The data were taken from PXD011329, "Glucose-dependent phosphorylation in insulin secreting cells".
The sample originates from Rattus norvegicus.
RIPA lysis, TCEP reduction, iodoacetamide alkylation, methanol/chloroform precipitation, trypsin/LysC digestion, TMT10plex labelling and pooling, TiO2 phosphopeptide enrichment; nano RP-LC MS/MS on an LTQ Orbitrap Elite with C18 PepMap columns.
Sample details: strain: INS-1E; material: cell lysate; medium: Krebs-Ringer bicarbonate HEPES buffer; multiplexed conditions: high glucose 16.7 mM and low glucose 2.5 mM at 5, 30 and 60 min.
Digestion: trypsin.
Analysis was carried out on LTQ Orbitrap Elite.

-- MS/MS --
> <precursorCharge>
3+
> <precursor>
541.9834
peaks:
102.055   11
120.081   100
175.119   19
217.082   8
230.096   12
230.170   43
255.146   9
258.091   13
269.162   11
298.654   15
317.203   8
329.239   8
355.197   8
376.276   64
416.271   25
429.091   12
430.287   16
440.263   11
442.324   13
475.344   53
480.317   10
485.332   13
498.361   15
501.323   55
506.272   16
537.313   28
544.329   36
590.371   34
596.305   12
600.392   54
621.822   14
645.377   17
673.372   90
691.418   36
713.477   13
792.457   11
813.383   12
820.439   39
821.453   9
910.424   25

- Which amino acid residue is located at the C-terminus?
  Residue: lysine (K).

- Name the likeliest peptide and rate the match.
  [+229.1629]-SVQEFLTDVK[+229.1629]
Certainty: secure

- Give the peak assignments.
  102.06 (imm E); 120.08 (imm F); 217.08 (TD internal); 230.17 (intact tag); 317.20 (b1+); 376.28 (y1+); 416.27 (b2+); 475.34 (y2+); 544.33 (b3+); 590.37 (y3+); 645.38 (a4+); 673.37 (b4+); 691.42 (y4+); 820.44 (b5+)